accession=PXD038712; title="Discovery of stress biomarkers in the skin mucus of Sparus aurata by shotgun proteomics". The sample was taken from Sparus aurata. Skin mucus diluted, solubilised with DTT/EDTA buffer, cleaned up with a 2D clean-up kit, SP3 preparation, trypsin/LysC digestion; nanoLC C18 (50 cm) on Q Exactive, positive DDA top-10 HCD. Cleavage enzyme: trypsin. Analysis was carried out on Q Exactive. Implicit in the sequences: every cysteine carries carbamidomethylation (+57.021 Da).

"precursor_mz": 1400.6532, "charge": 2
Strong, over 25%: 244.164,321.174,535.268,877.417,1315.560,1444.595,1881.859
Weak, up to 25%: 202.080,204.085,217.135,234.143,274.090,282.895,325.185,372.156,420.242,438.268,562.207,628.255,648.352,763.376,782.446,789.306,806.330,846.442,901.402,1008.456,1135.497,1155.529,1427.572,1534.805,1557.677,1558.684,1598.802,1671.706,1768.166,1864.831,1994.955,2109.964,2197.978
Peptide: LMSANSSDLPLNIECFMNDIDVSSK
Chance of being right: 0.90
Also possible: none close
PTMs: only the fixed ones; Calculated mass: 2799.2765 Da; Share of listed intensity explained: 73%; Protein: Heat shock protein 4a (HSPA4, A0A671TS18); Species: Sparus aurata; Order not shown by the fragments: L1-S7, P10-L11, S24-K25
Labelled peaks: 1881.86 is y(16), 321.17 is y(3), 1444.60 is y(12), 535.27 is y(5), 877.42 is y(8), 1315.56 is y(11), 1008.46 is y(9), 325.19 is internal-PLN, 420.24 is y(4), 648.35 is y(6), 1671.71 is y(14), 1864.83 is y(16)-NH3, 763.38 is y(7), 1558.68 is y(13) M+1, 1155.53 is y(10), 806.33 is b(8), 1557.68 is y(13), 234.14 is y(2), 217.14 is a(2), 789.31 is b(8)-NH3, 438.27 is internal-LPLN, 901.40 is b(9)-H2O, 1427.57 is y(12)-NH3, 1994.96 is y(17), 202.08 is internal-NS, 2109.96 is y(18)